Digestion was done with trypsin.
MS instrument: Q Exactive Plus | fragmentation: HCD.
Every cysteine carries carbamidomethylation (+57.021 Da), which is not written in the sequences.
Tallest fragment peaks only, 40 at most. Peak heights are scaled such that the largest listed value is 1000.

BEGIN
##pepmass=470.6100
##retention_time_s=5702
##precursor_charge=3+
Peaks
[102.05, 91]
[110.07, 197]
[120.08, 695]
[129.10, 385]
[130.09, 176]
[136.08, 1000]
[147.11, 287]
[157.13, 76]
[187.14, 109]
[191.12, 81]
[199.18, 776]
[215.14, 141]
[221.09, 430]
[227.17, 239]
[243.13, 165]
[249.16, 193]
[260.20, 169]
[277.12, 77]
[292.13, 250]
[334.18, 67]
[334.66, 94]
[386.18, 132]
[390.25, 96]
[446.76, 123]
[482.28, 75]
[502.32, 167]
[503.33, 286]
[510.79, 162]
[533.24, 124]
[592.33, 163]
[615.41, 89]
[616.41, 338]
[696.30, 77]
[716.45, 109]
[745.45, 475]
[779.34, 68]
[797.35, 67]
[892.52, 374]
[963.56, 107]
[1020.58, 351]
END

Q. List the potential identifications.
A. {"ILYGAFEIIRSK": "99%"}

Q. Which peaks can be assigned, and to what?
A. 102.05 (imm E), 120.08 (imm F), 129.10 (y1-H2O), 130.09 (y1-NH3), 136.08 (imm Y), 147.11 (y1), 199.18 (a2), 215.14 (EI-CO internal), 221.09 (YG internal), 227.17 (b2), 243.13 (EI internal), 277.12 (FE internal), 292.13 (YGA internal), 334.18 (LYG internal), 446.76 (y7(2+)), 482.28 (y8(2+)), 503.33 (y4), 510.79 (y9(2+)), 592.33 (y10(2+)), 616.41 (y5), 745.45 (y6), 892.52 (y7), 963.56 (y8), 1020.58 (b9)

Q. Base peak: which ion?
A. The ion observed at m/z 136.08 is imm Y. It represents the immonium ion of tyrosine.

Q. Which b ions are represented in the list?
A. b2 and b9.

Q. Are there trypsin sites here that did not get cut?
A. Total missed: 1 (after R10).